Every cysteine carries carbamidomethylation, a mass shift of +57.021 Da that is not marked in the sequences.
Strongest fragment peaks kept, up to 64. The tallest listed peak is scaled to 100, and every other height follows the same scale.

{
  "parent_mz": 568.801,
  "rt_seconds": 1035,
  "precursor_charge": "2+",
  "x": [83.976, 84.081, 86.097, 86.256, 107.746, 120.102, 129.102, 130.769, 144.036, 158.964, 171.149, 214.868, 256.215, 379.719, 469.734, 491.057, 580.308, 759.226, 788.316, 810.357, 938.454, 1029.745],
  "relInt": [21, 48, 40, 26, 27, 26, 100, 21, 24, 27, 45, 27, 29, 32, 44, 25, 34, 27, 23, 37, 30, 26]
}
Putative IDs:
- VVKDDYELR | 0.90
Theoretical neutral mass: 1135.5873 Da
Share of listed intensity explained: 37%
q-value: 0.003
Protein: Xaa-Pro aminopeptidase (ASPBRDRAFT_52433, A0A1L9URA7)
Annotated peaks:
mz,ion
580.308,y_4
810.357,y_6 +DD
938.454,y_7 +K
469.734,y_7++
171.149,a_2
84.081,imm K-NH3
86.097,imm L/I

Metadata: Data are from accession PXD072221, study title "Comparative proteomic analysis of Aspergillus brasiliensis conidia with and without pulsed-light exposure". Organism(s): Aspergillus brasiliensis CBS 101740. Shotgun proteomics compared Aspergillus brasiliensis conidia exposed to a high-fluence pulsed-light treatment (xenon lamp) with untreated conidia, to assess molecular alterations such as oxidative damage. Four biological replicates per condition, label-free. Recorded for this sample: strain: CBS 101740; material: conidia; treatment: pulsed light; dose: 1.24 J/cm2. Protease used: trypsin. MS/MS acquired on Q Exactive HF.